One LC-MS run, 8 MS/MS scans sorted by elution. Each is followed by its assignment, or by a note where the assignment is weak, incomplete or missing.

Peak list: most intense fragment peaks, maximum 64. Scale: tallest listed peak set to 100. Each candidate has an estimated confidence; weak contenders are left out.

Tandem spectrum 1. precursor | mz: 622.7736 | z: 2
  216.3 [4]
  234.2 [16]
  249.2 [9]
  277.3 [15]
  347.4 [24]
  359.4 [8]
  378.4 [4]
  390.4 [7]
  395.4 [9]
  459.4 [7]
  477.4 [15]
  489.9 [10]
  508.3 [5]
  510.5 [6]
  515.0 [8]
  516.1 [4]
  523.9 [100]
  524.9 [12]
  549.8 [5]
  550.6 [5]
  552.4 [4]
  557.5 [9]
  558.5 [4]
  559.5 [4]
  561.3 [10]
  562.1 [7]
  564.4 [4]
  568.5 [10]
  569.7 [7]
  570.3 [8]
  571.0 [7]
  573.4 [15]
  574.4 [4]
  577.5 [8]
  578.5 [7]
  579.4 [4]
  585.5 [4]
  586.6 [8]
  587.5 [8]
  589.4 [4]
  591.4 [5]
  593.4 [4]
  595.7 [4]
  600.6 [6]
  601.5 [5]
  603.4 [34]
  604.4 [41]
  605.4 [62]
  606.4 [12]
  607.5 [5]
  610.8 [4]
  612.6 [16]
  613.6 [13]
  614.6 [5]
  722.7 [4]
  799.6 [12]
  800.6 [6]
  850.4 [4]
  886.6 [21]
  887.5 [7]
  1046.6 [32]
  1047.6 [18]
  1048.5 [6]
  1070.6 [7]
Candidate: VVC(cam)SC(pam)TEGYR
Est. probability: 65%
Peak assignments: y8^2 at 523.9, y8 at 1046.6, y7 at 886.6, y8 isotope at 1047.6, y9^2 at 573.4, y6 at 799.6, y3 at 395.4, b3 at 359.4, y7 isotope at 887.5, b9 at 1070.6, y6 isotope at 800.6, y3-NH3 at 378.4, b7 at 850.4

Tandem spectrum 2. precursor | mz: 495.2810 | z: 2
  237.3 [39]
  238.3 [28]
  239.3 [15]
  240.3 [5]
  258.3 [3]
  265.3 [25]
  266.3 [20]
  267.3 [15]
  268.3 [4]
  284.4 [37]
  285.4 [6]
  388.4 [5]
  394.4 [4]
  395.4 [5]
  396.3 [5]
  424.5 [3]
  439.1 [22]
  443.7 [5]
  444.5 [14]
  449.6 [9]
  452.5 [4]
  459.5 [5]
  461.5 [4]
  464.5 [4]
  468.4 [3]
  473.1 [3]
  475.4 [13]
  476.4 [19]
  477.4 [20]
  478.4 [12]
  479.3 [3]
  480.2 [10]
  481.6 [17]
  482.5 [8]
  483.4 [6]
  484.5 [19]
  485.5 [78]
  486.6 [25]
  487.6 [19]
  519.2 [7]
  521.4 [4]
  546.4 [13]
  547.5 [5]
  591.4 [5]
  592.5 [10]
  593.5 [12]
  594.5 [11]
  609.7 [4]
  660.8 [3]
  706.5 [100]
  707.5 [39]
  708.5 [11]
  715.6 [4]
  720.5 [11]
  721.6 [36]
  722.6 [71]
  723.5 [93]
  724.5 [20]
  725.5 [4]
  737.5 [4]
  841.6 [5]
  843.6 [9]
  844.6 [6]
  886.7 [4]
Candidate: LR(me)C(cam)ASIQK
Est. probability: 90%
Modifications: methylation on R2 and carbamidomethylation on C3; Chemical formula: C41H76N14O12S; Theoretical neutral mass: 988.5488 Da; Error: -1.4 ppm; Intensity explained: 25%; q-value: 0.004; Residues the ladder does not order: none
Peak assignments: y6 at 706.5, y6 isotope at 707.5, b2 at 284.4, y7^2 at 439.1, y5 at 546.4, y4 at 475.4, b7 at 843.6, b7 isotope at 844.6, y3 at 388.4, y5 isotope at 547.5, b6 at 715.6

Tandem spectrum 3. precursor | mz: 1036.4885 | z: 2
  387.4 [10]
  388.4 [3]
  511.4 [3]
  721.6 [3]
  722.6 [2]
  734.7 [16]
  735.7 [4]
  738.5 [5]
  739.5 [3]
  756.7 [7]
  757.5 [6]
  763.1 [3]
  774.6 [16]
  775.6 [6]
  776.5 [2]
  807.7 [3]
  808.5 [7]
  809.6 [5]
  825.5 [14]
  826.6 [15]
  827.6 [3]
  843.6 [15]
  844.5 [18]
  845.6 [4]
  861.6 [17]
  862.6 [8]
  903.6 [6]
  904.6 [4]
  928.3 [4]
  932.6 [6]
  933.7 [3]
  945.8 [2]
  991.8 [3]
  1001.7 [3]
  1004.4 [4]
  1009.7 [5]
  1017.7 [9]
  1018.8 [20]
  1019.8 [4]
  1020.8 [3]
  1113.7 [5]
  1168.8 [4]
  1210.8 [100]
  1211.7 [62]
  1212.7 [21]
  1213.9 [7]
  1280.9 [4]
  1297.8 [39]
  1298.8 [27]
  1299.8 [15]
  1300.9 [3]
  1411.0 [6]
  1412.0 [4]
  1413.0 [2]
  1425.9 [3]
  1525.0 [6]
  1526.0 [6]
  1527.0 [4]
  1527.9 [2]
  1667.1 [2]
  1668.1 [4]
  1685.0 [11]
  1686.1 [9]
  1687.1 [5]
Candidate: SEGSSVN(deam)LSPPLEQC(cam)VPDR
Est. probability: 90%
Modifications: deamidation on N7 and carbamidomethylation on C15; Chemical formula: C85H138N24O34S; Theoretical neutral mass: 2070.9528 Da; Error: +4.7 ppm; Intensity explained: 50%; Residues the ladder does not order: S1-N7, P11-L12, Q14-V16, P17-R19
Peak assignments: y10 at 1210.8, y10 isotope at 1211.7, y11 at 1297.8, b13 at 1298.8, b9-H2O at 844.5, y6 at 774.6, b13 isotope at 1299.8, y3 at 387.4, y12 at 1411.0, y7 at 903.6, y9 at 1113.7, y12 isotope at 1412.0, y7 isotope at 904.6, y3 isotope at 388.4

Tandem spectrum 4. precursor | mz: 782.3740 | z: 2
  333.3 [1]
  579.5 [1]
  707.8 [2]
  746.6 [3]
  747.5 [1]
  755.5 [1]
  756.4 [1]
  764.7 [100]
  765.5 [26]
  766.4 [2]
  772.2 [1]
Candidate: EAQ(deam)TLDSQIQETSI
Est. probability: 10%
Runners-up: EAQTLDSQIQ(deam)ETSI (5%); EAQTLDSQ(deam)IQETSI (5%)
Peak assignments for the leading candidate: b7 at 746.6, b7 isotope at 747.5

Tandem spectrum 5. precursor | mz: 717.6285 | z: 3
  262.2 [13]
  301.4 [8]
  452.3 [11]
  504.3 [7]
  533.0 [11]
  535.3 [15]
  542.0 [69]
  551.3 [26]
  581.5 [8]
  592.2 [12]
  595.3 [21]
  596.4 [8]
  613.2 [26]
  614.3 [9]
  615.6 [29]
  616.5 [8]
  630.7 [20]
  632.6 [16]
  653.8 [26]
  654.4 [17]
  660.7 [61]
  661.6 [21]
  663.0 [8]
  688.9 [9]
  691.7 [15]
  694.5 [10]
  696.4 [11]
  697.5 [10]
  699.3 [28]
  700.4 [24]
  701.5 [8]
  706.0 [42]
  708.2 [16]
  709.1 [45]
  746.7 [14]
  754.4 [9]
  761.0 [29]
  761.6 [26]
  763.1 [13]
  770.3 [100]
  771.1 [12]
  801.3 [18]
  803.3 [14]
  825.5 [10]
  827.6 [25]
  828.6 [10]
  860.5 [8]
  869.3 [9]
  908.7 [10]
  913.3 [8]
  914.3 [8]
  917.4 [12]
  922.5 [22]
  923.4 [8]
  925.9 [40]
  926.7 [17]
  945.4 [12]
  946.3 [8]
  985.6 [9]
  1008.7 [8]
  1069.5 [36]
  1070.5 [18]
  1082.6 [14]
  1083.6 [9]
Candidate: EC(cam)YC(cam)PPDFPSALYC(pam)DSR
Est. probability: 40%
Peak assignments: y13^2 at 770.3, y9^2 at 542.0, b8 at 1069.5, y10^2 at 615.6, y4 at 551.3, b4 at 613.2, y6 at 827.6, b7 at 922.5, b4-H2O at 595.3, b8 isotope at 1070.5, b8^2 at 535.3, y9 at 1082.6, y2 at 262.2, y5-H2O at 696.4, y6 isotope at 828.6, b4 isotope at 614.3, y8 at 985.6, y9 isotope at 1083.6, b7 isotope at 923.4, b11^2 at 663.0, b4-H2O isotope at 596.4

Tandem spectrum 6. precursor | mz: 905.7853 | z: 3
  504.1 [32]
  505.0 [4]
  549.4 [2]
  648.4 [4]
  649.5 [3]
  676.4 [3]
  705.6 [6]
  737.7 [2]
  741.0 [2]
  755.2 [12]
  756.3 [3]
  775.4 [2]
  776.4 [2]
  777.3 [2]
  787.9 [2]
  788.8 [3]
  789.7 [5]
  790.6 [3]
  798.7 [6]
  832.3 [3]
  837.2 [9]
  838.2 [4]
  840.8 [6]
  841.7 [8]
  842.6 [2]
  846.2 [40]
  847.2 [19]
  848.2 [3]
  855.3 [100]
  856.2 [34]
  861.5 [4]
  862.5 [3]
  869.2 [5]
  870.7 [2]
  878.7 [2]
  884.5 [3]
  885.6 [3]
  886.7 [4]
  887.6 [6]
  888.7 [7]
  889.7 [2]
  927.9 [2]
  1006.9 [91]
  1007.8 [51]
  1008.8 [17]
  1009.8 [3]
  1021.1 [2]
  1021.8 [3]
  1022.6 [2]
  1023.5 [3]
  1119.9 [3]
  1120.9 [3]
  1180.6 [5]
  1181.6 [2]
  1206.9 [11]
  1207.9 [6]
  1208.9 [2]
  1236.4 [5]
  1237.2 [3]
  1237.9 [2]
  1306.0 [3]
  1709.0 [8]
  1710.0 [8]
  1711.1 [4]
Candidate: GKC(cam)EEAGEC(cam)PYQ(deam)VSLPPLTIQLPK
Est. probability: 75%
Peak assignments: b15^2 at 855.3, y9 at 1006.9, y9 isotope at 1007.8, y9^2 at 504.1, b13^2 at 755.2, y11 at 1206.9, y11 isotope at 1207.9, b8 at 861.5, y12 at 1306.0, y10 at 1119.9, b8 isotope at 862.5, y10 isotope at 1120.9

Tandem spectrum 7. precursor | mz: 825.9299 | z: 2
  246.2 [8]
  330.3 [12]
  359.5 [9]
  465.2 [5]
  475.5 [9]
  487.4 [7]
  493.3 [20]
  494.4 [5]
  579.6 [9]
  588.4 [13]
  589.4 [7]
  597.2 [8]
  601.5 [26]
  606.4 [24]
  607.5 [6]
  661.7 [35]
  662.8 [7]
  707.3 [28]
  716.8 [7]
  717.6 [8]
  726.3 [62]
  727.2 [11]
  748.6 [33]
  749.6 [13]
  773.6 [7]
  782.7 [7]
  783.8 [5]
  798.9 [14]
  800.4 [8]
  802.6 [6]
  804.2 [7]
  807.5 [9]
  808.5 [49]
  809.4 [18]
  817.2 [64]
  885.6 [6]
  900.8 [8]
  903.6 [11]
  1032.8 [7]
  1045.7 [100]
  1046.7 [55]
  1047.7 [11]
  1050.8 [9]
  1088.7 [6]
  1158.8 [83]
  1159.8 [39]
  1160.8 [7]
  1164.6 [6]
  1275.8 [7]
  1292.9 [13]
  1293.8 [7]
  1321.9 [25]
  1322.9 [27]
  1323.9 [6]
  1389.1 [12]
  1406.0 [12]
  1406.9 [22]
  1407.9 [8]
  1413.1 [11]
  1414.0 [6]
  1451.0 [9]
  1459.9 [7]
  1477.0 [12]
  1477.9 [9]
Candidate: SLEYLDLS(-h2o)FNQIAR
Est. probability: 90%
Modifications: dehydration on S8; Chemical formula: C75H115N19O23; Theoretical neutral mass: 1649.8413 Da; Error: +2.4 ppm; Intensity explained: 70%; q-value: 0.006; Residues the ladder does not order: D6-S8
Peak assignments: y9 at 1045.7, y10 at 1158.8, p-H2O^2 at 817.2, y12^2 at 726.3, y9 isotope at 1046.7, y10 isotope at 1159.8, y11^2 at 661.7, y6 at 748.6, y5 at 601.5, y11 at 1321.9, b5 at 606.4, b4 at 493.3, y6 isotope at 749.6, b11 at 1292.9, b5-H2O at 588.4, b12 at 1406.0, b3 at 330.3, b13 at 1477.0, b8 at 903.6, b13 isotope at 1477.9, y3 at 359.5, b4-H2O at 475.5, y12 at 1451.0, b9 at 1050.8, y2 at 246.2, b13-NH3 at 1459.9, y13^2 at 782.7, b11-NH3 at 1275.8, y4 at 487.4, b11 isotope at 1293.8, b9-H2O at 1032.8, y13-H2O^2 at 773.6, b8-H2O at 885.6, b5 isotope at 607.5, b4 isotope at 494.4

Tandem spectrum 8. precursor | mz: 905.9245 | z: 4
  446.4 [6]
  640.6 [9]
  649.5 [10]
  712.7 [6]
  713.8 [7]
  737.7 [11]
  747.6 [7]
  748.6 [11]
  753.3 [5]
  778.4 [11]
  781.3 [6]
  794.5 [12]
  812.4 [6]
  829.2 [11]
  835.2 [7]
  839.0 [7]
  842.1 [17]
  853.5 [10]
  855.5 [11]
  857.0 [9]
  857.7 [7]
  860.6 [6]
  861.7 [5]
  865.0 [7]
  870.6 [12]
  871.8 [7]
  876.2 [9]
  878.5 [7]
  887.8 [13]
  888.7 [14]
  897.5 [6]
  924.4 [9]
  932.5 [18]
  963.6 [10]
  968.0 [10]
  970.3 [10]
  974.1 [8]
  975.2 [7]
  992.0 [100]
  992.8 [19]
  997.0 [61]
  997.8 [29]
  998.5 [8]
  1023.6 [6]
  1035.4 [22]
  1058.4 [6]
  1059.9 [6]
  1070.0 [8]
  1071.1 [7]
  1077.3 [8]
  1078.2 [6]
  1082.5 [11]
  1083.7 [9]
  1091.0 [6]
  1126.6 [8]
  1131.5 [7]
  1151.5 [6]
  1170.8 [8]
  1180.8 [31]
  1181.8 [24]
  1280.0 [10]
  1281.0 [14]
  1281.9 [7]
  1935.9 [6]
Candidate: WHEGYRQTPKEDSHSTTGTAAASAHTSHPMQGR with an M+1 precursor
Est. probability: 30%
Peak assignments: y26^3 at 888.7, y7-H2O at 794.5, b6 at 829.2, b16^2 at 970.3, b14^2 at 876.2, y12^2 at 640.6, b20-H2O^2 at 1126.6, b8 at 1058.4, b19-H2O^2 at 1091.0

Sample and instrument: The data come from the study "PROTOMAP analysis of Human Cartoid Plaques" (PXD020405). Organism(s): Homo sapiens. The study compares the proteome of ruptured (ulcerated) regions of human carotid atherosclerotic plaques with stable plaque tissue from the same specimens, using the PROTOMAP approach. Recorded for this sample: material: carotid atherosclerotic plaque tissue; clinical group: carotid atherosclerosis; method: SDS-PAGE in-gel tryptic digest, label-free LC-MS/MS; fraction: gel band 8. Enzyme used for proteolysis: trypsin. These are CID spectra. MS2 resolution: low (0.5 m/z tolerance).